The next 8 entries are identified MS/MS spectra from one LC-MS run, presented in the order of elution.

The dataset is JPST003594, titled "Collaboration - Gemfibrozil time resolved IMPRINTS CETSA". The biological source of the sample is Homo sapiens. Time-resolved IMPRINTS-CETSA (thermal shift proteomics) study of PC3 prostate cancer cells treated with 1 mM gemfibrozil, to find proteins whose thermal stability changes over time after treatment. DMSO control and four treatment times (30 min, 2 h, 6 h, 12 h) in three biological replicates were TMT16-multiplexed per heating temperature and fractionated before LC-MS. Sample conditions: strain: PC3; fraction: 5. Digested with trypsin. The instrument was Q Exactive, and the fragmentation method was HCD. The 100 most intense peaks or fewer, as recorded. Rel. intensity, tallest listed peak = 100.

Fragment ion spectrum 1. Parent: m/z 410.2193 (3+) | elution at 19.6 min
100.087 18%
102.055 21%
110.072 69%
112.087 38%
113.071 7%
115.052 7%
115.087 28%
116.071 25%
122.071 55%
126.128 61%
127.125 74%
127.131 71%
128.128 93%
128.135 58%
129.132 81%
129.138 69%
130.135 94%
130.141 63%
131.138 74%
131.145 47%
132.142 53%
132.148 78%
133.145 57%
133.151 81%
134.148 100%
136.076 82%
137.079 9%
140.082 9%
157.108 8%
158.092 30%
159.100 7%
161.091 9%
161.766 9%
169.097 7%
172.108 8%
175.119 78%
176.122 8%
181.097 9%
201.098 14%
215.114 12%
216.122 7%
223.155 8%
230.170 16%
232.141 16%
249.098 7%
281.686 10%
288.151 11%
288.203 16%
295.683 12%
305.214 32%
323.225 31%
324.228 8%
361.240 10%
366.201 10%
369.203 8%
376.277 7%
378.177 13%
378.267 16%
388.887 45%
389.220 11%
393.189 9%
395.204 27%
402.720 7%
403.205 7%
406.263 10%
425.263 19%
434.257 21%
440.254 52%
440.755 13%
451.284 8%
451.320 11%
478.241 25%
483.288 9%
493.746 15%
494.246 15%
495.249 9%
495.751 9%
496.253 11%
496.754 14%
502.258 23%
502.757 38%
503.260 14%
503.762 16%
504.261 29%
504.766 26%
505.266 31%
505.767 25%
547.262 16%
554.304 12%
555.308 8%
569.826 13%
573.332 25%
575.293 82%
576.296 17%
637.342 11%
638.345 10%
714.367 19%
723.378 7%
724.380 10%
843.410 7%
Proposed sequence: (+304.21)-ERPM(+15.99)YGR (prob. 0.99)
Ion assignments: 102.055 = Imm-E, 112.087 = Imm-R-NH3, 126.128 = tag reporter, 127.125 = tag reporter, 127.131 = tag reporter, 128.128 = tag reporter, 128.135 = tag reporter, 129.132 = tag reporter, 129.138 = tag reporter, 130.135 = tag reporter, 130.141 = tag reporter, 131.138 = tag reporter, 131.145 = tag reporter, 132.142 = tag reporter, 132.148 = tag reporter, 133.145 = tag reporter, 133.151 = tag reporter, 134.148 = tag reporter, 136.076 = Imm-Y, 137.079 = Imm-Y isotope, 157.108 = y1-H2O, 158.092 = y1-NH3, 175.119 = y1, 176.122 = y1 isotope, 215.114 = y2-NH3, 232.141 = y2, 295.683 = b2++, 305.214 = cleaved tag, 378.177 = y3-NH3, 388.887 = precursor-CH4SO+++, 389.220 = precursor-CH4SO+++ isotope, 395.204 = y3, 406.263 = a1, 434.257 = b1, 478.241 = y4-CH4SO, 573.332 = b2-NH3, 575.293 = y5-CH4SO, 576.296 = y5-CH4SO isotope

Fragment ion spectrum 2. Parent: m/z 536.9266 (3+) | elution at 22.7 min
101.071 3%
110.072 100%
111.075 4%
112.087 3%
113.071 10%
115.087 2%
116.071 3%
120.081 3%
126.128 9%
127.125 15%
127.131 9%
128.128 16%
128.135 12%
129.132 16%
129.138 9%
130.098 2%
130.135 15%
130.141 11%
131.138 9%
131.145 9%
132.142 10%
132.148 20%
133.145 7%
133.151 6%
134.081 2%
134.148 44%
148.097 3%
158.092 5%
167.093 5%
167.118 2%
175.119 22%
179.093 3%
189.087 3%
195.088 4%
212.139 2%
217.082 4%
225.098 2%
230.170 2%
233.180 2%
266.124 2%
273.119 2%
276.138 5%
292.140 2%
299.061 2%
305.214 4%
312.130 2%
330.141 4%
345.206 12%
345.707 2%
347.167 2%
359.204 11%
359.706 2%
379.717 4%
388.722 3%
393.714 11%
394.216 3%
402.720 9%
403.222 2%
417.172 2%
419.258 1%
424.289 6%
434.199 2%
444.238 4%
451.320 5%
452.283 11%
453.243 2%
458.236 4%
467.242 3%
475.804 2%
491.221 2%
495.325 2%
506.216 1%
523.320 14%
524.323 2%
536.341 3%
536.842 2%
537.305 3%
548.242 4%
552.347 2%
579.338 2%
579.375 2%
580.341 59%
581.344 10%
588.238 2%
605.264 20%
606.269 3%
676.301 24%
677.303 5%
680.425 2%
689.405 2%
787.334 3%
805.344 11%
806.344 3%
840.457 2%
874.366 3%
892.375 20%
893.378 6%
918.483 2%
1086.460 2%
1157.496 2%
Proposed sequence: (+304.21)-FAGHSEAGGGSGDR (prob. 0.99)
Ion assignments: 110.072 = Imm-H, 111.075 = Imm-H isotope, 112.087 = Imm-R-NH3, 120.081 = Imm-F, 126.128 = tag reporter, 127.125 = tag reporter, 127.131 = tag reporter, 128.128 = tag reporter, 128.135 = tag reporter, 129.132 = tag reporter, 129.138 = tag reporter, 130.135 = tag reporter, 130.141 = tag reporter, 131.138 = tag reporter, 131.145 = tag reporter, 132.142 = tag reporter, 132.148 = tag reporter, 133.145 = tag reporter, 133.151 = tag reporter, 134.148 = tag reporter, 158.092 = y1-NH3, 167.093 = int(GH-CO), 175.119 = y1, 189.087 = int(SE-CO), 195.088 = int(GH), 217.082 = int(SE), 225.098 = int(HS), 266.124 = int(AGH), 273.119 = y2-NH3, 305.214 = cleaved tag, 330.141 = y3-NH3, 347.167 = y3, 359.204 = b4++, 359.706 = b4++ isotope, 393.714 = b5-H2O++, 394.216 = b5-H2O++ isotope, 402.720 = b5++, 403.222 = b5++ isotope, 417.172 = y4-NH3, 424.289 = a1, 434.199 = y4, 452.283 = b1, 458.236 = b6-H2O++, 467.242 = b6++, 491.221 = y5, 495.325 = a2, 506.216 = y11-H2O++, 523.320 = b2, 524.323 = b2 isotope, 548.242 = y6, 552.347 = a3, 580.341 = b3, 581.344 = b3 isotope, 588.238 = y7-NH3, 605.264 = y7, 606.269 = y7 isotope, 676.301 = y8, 677.303 = y8 isotope, 787.334 = y9-H2O, 805.344 = y9, 806.344 = y9 isotope, 874.366 = y10-H2O, 892.375 = y10, 893.378 = y10 isotope, 1086.460 = y12, 1157.496 = y13

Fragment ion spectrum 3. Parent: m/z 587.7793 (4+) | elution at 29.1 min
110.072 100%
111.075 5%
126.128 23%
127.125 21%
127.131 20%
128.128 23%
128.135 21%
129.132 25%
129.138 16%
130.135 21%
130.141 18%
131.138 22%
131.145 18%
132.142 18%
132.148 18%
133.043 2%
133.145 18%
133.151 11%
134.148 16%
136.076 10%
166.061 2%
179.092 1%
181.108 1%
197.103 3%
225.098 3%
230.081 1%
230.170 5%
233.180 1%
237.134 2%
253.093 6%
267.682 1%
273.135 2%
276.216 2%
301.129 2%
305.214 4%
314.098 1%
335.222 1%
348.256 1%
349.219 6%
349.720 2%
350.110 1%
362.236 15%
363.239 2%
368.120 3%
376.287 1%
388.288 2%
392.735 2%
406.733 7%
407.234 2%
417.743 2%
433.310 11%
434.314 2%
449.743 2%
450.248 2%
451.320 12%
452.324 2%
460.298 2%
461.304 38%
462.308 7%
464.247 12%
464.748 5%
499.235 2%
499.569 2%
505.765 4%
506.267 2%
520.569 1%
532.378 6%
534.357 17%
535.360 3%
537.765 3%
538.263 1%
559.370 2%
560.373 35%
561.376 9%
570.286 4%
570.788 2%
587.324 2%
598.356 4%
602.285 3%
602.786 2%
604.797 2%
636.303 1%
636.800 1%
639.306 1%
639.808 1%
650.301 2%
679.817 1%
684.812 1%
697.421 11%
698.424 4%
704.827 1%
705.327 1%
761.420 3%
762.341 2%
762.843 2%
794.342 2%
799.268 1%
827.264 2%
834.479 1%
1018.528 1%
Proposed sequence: (+304.21)-GVVHDDM(+15.99)EC(+57.02)SHYM(+15.99)K(+304.21) (prob. 0.99)
Ion assignments: 110.072 = Imm-H, 111.075 = Imm-H isotope, 126.128 = tag reporter, 127.125 = tag reporter, 127.131 = tag reporter, 128.128 = tag reporter, 128.135 = tag reporter, 129.132 = tag reporter, 129.138 = tag reporter, 130.135 = tag reporter, 130.141 = tag reporter, 131.138 = tag reporter, 131.145 = tag reporter, 132.142 = tag reporter, 132.148 = tag reporter, 133.043 = Imm-C(cam), 133.145 = tag reporter, 133.151 = tag reporter, 134.148 = tag reporter, 136.076 = Imm-Y, 197.103 = int(SH-CO), 225.098 = int(SH), 237.134 = int(VH), 253.093 = int(HD), 273.135 = int(HY-CO), 301.129 = int(HY), 305.214 = cleaved tag, 349.219 = b4++, 349.720 = b4++ isotope, 362.236 = b1, 363.239 = b1 isotope, 368.120 = int(HDD), 406.733 = b5++, 407.234 = b5++ isotope, 417.743 = y4-CH4SO++, 433.310 = a2, 434.314 = a2 isotope, 449.743 = y4++, 450.248 = y4++ isotope, 451.320 = y1, 452.324 = y1 isotope, 461.304 = b2, 462.308 = b2 isotope, 464.247 = b6++, 464.748 = b6++ isotope, 532.378 = a3, 534.357 = y2-CH4SO, 535.360 = y2-CH4SO isotope, 537.765 = b7++, 538.263 = b7++ isotope, 560.373 = b3, 561.376 = b3 isotope, 598.356 = y2, 602.285 = b8++, 602.786 = b8++ isotope, 697.421 = y3-CH4SO, 698.424 = y3-CH4SO isotope, 761.420 = y3, 794.342 = b11++, 834.479 = y4-CH4SO

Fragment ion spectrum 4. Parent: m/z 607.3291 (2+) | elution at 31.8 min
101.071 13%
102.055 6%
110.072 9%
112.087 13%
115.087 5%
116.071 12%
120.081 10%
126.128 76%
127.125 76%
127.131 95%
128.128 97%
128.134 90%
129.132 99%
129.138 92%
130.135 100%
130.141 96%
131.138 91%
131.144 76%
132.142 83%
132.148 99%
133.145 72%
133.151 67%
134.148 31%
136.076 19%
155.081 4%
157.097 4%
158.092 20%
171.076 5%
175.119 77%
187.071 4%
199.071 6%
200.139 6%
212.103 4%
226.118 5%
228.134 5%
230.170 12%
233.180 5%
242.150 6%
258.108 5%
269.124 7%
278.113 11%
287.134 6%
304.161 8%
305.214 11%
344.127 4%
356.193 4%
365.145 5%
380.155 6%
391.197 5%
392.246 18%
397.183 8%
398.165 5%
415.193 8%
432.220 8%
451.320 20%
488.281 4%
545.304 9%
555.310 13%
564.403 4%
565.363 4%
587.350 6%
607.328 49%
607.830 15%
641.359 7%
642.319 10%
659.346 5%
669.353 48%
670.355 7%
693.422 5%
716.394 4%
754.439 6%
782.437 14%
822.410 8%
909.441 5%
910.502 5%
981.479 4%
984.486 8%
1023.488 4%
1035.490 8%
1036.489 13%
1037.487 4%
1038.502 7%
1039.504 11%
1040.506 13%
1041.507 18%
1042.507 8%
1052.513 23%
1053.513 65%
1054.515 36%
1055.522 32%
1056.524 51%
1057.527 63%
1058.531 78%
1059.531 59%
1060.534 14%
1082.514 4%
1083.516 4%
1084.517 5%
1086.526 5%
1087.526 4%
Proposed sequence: (+304.21)-SYNLQER (prob. 0.99)
Ion assignments: 101.071 = Imm-Q, 102.055 = Imm-E, 112.087 = Imm-R-NH3, 126.128 = tag reporter, 127.125 = tag reporter, 127.131 = tag reporter, 128.128 = tag reporter, 128.134 = tag reporter, 129.132 = tag reporter, 129.138 = tag reporter, 130.135 = tag reporter, 130.141 = tag reporter, 131.138 = tag reporter, 131.144 = tag reporter, 132.142 = tag reporter, 132.148 = tag reporter, 133.145 = tag reporter, 133.151 = tag reporter, 134.148 = tag reporter, 136.076 = Imm-Y, 158.092 = y1-NH3, 175.119 = y1, 287.134 = y2-NH3, 304.161 = y2, 305.214 = cleaved tag, 356.193 = int(NLQ), 391.197 = int(YNL), 392.246 = b1, 415.193 = y3-NH3, 432.220 = y3, 545.304 = y4, 555.310 = b2, 607.328 = precursor++, 607.830 = precursor++ isotope, 641.359 = a3, 642.319 = y5-NH3, 659.346 = y5, 669.353 = b3, 670.355 = b3 isotope, 754.439 = a4, 782.437 = b4, 822.410 = y6, 910.502 = b5

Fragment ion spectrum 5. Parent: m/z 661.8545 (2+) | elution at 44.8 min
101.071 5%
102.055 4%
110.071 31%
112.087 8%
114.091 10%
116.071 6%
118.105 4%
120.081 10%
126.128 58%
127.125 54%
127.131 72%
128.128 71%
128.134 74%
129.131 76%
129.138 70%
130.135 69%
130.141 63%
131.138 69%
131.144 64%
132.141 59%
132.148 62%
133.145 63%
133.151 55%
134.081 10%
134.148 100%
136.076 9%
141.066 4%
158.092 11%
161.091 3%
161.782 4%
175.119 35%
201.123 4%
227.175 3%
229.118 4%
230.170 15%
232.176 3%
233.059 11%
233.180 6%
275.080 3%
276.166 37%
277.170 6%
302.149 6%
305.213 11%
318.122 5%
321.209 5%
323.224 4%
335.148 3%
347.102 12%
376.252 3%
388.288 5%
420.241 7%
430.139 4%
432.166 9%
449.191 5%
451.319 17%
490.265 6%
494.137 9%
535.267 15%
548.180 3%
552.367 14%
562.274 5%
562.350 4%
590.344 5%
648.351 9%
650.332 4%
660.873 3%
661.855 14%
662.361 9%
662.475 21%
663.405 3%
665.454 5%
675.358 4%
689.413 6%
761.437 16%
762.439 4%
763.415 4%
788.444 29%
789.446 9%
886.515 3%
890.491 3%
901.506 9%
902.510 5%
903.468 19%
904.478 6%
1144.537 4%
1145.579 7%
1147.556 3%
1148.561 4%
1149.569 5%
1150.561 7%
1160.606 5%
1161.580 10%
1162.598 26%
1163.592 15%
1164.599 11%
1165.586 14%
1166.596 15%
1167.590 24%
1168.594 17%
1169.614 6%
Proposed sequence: (+304.21)-DDILINC(+57.02)R (prob. 0.99)
Ion assignments: 112.087 = Imm-R-NH3, 126.128 = tag reporter, 127.125 = tag reporter, 127.131 = tag reporter, 128.128 = tag reporter, 128.134 = tag reporter, 129.131 = tag reporter, 129.138 = tag reporter, 130.135 = tag reporter, 130.141 = tag reporter, 131.138 = tag reporter, 131.144 = tag reporter, 132.141 = tag reporter, 132.148 = tag reporter, 133.145 = tag reporter, 133.151 = tag reporter, 134.148 = tag reporter, 158.092 = y1-NH3, 175.119 = y1, 305.213 = cleaved tag, 318.122 = y2-NH3, 335.148 = y2, 420.241 = b1, 432.166 = y3-NH3, 449.191 = y3, 535.267 = b2, 562.274 = y4, 648.351 = b3, 661.855 = precursor++, 662.361 = precursor++ isotope, 675.358 = y5, 761.437 = b4, 762.439 = b4 isotope, 788.444 = y6, 789.446 = y6 isotope, 903.468 = y7, 904.478 = y7 isotope

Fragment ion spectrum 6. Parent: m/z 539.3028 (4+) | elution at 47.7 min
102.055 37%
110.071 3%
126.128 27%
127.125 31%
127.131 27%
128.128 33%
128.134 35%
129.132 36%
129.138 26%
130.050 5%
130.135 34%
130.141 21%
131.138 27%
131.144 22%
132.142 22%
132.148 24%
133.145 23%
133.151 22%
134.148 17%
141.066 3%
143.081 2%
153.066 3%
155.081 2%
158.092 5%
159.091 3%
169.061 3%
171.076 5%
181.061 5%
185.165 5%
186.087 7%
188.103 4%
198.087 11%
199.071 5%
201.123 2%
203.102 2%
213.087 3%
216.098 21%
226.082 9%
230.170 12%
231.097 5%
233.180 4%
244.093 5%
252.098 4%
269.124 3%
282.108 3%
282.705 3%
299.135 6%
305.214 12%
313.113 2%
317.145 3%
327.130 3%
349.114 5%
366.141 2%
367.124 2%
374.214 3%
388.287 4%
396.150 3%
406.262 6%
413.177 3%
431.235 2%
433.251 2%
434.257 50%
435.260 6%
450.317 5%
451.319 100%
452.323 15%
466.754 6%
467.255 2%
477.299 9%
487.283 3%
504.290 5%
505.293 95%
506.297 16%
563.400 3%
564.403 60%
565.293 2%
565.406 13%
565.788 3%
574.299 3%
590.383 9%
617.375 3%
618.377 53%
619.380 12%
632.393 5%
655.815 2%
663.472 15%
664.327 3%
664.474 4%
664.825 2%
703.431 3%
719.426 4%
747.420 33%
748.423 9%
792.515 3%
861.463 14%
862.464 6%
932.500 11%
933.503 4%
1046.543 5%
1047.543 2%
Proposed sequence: (+304.21)-EALENANTNTEVLK(+304.21) (prob. 0.99)
Ion assignments: 102.055 = Imm-E, 126.128 = tag reporter, 127.125 = tag reporter, 127.131 = tag reporter, 128.128 = tag reporter, 128.134 = tag reporter, 129.132 = tag reporter, 129.138 = tag reporter, 130.135 = tag reporter, 130.141 = tag reporter, 131.138 = tag reporter, 131.144 = tag reporter, 132.142 = tag reporter, 132.148 = tag reporter, 133.145 = tag reporter, 133.151 = tag reporter, 134.148 = tag reporter, 158.092 = int(NA-CO), 186.087 = int(NA), 188.103 = int(NT-CO), 198.087 = int(NT-H2O), 203.102 = int(TE-CO), 213.087 = int(TE-H2O), 216.098 = int(NT), 226.082 = int(EN-H2O), 231.097 = int(TE), 244.093 = int(EN), 282.705 = y2++, 299.135 = int(TNT-H2O), 305.214 = cleaved tag, 317.145 = int(TNT), 406.262 = a1, 434.257 = b1, 435.260 = b1 isotope, 451.319 = y1, 452.323 = y1 isotope, 477.299 = a2, 487.283 = b2-H2O, 505.293 = b2, 506.297 = b2 isotope, 564.403 = y2, 565.406 = y2 isotope, 590.383 = a3, 618.377 = b3, 619.380 = b3 isotope, 663.472 = y3, 664.474 = y3 isotope, 719.426 = a4, 747.420 = b4, 748.423 = b4 isotope, 792.515 = y4, 861.463 = b5, 862.464 = b5 isotope, 932.500 = b6, 933.503 = b6 isotope, 1046.543 = b7, 1047.543 = b7 isotope

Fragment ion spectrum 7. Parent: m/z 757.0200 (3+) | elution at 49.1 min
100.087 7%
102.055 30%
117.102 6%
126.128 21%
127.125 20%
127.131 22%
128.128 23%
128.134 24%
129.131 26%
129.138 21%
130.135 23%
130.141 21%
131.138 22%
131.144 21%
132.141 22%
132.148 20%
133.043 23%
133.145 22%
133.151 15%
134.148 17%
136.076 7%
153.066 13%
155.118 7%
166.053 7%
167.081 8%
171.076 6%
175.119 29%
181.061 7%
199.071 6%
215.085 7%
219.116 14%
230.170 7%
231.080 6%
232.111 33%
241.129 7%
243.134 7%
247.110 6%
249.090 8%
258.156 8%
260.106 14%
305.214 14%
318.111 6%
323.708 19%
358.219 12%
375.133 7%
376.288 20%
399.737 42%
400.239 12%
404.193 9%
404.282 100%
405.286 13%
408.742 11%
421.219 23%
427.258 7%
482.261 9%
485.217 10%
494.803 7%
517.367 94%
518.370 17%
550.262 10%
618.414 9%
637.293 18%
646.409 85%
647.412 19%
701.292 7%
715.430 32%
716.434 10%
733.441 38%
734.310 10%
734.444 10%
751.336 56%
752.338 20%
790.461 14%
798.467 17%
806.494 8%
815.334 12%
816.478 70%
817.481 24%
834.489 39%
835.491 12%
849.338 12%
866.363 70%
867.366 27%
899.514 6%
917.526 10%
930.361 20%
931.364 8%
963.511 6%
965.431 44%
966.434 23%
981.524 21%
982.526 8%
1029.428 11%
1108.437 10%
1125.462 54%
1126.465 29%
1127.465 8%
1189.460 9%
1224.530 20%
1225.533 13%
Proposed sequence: (+304.21)-VLESTM(+15.99)VC(+57.02)VDNSEYM(+15.99)R (prob. 0.99)
Ion assignments: 102.055 = Imm-E, 126.128 = tag reporter, 127.125 = tag reporter, 127.131 = tag reporter, 128.128 = tag reporter, 128.134 = tag reporter, 129.131 = tag reporter, 129.138 = tag reporter, 130.135 = tag reporter, 130.141 = tag reporter, 131.138 = tag reporter, 131.144 = tag reporter, 132.141 = tag reporter, 132.148 = tag reporter, 133.043 = Imm-C(cam), 133.145 = tag reporter, 133.151 = tag reporter, 134.148 = tag reporter, 136.076 = Imm-Y, 153.066 = y2-NH3++, 175.119 = y1, 219.116 = int(M(+15.99)V-CO), 231.080 = int(TM(+15.99)-H2O), 232.111 = int(VC(+57.02)-CO), 243.134 = int(LE), 247.110 = int(M(+15.99)V), 249.090 = int(TM(+15.99)), 258.156 = y2-CH4SO, 260.106 = int(VC(+57.02)), 305.214 = cleaved tag, 375.133 = int(C(+57.02)VD), 376.288 = a1, 404.282 = b1, 405.286 = b1 isotope, 421.219 = y3-CH4SO, 485.217 = y3, 517.367 = b2, 518.370 = b2 isotope, 550.262 = y4-CH4SO, 618.414 = a3, 637.293 = y5-CH4SO, 646.409 = b3, 647.412 = b3 isotope, 701.292 = y5, 715.430 = b4-H2O, 716.434 = b4-H2O isotope, 733.441 = b4, 734.444 = b4 isotope, 751.336 = y6-CH4SO, 752.338 = y6-CH4SO isotope, 806.494 = a5, 815.334 = y6, 816.478 = b5-H2O, 817.481 = b5-H2O isotope, 834.489 = b5, 835.491 = b5 isotope, 866.363 = y7-CH4SO, 867.366 = y7-CH4SO isotope, 917.526 = b6-CH4SO, 930.361 = y7, 931.364 = y7 isotope, 963.511 = b6-H2O, 965.431 = y8-CH4SO, 966.434 = y8-CH4SO isotope, 981.524 = b6, 982.526 = b6 isotope, 1029.428 = y8, 1125.462 = y9-CH4SO, 1126.465 = y9-CH4SO isotope, 1127.465 = y9-CH4SO 2nd isotope, 1189.460 = y9, 1224.530 = y10-CH4SO, 1225.533 = y10-CH4SO isotope

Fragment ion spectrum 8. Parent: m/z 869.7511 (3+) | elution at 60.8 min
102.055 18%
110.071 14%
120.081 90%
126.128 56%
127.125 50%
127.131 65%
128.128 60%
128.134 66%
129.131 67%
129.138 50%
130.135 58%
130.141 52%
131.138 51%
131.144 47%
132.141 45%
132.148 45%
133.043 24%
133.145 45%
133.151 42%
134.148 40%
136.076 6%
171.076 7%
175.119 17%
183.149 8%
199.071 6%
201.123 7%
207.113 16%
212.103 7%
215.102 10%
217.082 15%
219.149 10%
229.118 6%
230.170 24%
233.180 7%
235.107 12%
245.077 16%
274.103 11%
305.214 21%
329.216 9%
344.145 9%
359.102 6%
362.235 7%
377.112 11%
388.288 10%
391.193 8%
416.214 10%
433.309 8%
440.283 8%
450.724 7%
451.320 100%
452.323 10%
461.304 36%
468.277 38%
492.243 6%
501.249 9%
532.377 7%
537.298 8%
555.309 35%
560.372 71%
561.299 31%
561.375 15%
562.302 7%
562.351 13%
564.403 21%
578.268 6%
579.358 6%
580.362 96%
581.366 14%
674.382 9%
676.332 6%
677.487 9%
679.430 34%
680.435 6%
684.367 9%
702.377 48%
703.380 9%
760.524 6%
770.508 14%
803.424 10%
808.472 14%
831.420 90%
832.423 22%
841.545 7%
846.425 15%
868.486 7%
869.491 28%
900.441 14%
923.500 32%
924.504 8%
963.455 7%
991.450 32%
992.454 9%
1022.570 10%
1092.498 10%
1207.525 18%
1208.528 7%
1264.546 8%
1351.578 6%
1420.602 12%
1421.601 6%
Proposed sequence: (+304.21)-YSFEC(+57.02)TDGSSFVDEVEK(+304.21) (prob. 0.99)
Ion assignments: 102.055 = Imm-E, 120.081 = Imm-F, 126.128 = tag reporter, 127.125 = tag reporter, 127.131 = tag reporter, 128.128 = tag reporter, 128.134 = tag reporter, 129.131 = tag reporter, 129.138 = tag reporter, 130.135 = tag reporter, 130.141 = tag reporter, 131.138 = tag reporter, 131.144 = tag reporter, 132.141 = tag reporter, 132.148 = tag reporter, 133.043 = Imm-C(cam), 133.145 = tag reporter, 133.151 = tag reporter, 134.148 = tag reporter, 136.076 = Imm-Y, 199.071 = int(TD-H2O), 201.123 = int(EV-CO), 207.113 = int(SF-CO), 215.102 = int(VD), 217.082 = int(TD), 229.118 = int(EV), 235.107 = int(SF), 245.077 = int(DE), 274.103 = int(TDG), 305.214 = cleaved tag, 344.145 = int(VDE), 359.102 = int(C(+57.02)TD-H2O), 377.112 = int(C(+57.02)TD), 433.309 = y1-H2O, 440.283 = a1, 451.320 = y1, 452.323 = y1 isotope, 468.277 = b1, 537.298 = b2-H2O, 555.309 = b2, 562.351 = y2-H2O, 580.362 = y2, 581.366 = y2 isotope, 674.382 = a3, 679.430 = y3, 680.435 = y3 isotope, 684.367 = b3-H2O, 702.377 = b3, 703.380 = b3 isotope, 803.424 = a4, 808.472 = y4, 831.420 = b4, 832.423 = b4 isotope, 923.500 = y5, 924.504 = y5 isotope, 963.455 = a5, 991.450 = b5, 992.454 = b5 isotope, 1022.570 = y6, 1092.498 = b6, 1207.525 = b7, 1208.528 = b7 isotope, 1264.546 = b8, 1351.578 = b9, 1420.602 = b10-H2O, 1421.601 = b10-H2O isotope